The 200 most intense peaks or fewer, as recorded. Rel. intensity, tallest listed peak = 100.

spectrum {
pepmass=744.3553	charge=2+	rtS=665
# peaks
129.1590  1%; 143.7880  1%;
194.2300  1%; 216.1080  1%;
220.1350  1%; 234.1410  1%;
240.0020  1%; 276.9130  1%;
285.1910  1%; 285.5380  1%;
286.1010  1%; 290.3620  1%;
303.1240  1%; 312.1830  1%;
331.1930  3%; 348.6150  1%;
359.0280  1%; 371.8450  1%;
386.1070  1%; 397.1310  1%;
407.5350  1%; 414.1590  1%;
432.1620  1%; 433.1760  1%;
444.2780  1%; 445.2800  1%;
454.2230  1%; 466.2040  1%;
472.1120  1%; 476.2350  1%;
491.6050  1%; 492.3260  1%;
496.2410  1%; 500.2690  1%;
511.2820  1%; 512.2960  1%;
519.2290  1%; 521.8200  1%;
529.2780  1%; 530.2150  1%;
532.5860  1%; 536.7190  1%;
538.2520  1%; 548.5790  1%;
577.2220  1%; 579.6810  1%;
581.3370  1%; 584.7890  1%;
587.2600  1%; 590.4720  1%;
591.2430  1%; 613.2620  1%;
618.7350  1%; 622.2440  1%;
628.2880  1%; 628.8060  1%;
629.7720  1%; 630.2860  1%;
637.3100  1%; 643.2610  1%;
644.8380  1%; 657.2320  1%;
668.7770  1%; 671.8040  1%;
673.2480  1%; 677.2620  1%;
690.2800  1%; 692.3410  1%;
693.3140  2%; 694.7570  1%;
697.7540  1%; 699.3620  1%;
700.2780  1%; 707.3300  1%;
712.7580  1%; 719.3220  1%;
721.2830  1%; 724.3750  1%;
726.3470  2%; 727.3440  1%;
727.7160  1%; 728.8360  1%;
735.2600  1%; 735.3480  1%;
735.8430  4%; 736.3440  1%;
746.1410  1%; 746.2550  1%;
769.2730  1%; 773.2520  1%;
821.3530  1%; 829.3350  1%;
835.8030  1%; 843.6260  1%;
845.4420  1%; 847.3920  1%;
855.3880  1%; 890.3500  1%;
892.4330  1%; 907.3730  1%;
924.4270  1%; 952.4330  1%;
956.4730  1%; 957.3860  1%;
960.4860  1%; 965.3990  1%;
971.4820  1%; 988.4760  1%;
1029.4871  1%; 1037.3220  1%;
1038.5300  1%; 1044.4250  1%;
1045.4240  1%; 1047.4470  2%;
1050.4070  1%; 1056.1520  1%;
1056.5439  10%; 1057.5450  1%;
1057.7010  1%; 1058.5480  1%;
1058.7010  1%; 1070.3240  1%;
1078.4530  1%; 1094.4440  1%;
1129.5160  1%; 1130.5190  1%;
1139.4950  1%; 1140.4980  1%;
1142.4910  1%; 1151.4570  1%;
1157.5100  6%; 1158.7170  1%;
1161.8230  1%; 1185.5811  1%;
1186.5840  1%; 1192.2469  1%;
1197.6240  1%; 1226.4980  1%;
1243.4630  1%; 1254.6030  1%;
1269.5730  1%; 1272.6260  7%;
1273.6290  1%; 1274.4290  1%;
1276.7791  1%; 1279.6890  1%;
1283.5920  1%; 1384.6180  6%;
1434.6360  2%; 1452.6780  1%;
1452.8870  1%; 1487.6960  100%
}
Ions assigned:
- 234.1410: y2
- 286.1010: b3-17
- 303.1240: b3
- 331.1930: y3
- 414.1590: b4-18
- 432.1620: b4
- 444.2780: y4
- 445.2800: y4 M+1
- 581.3370: y5
- 584.7890: y10-17^2+
- 628.2880: y11-17^2+
- 643.2610: b6
- 726.3470: internal PNTYHI
- 727.3440: internal PNTYHI M+1
- 735.3480: p-18^2+
- 735.8430: p-17^2+
- 736.3440: p-17^2+ M+1
- 845.4420: y7
- 890.3500: b8-17
- 907.3730: b8
- 1038.5300: y9-18
- 1044.4250: b9
- 1045.4240: b9 M+1
- 1056.5439: y9
- 1057.5450: y9 M+1
- 1129.5160: a10
- 1130.5190: a10 M+1
- 1139.4950: b10-18
- 1140.4980: b10-18 M+1
- 1157.5100: b10
- 1185.5811: y10
- 1186.5840: y10 M+1
- 1254.6030: y11-18
- 1272.6260: y11
- 1273.6290: y11 M+1
- 1487.6960: p
Peptide: SQSEPNTYHIPSK - 90%
Modifications: none | Elemental formula: C64H98N18O23 | Mass error: -6.2 ppm | Bonds covered: 8 of 12 | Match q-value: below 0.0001 | Protein: Pentafunctional AROM polypeptide (PDIGIT_LOCUS15630, A0A9W4XSY2) | Measured neutral mass: 1486.696 Da

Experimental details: Origin (species): Periconia digitata. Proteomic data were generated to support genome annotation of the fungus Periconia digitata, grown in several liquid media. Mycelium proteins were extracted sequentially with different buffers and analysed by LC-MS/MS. Experimental condition: strain: Y3 (CNCM I-4278); material: mycelium. The digestion used trypsin. Source instrument: timsTOF Pro.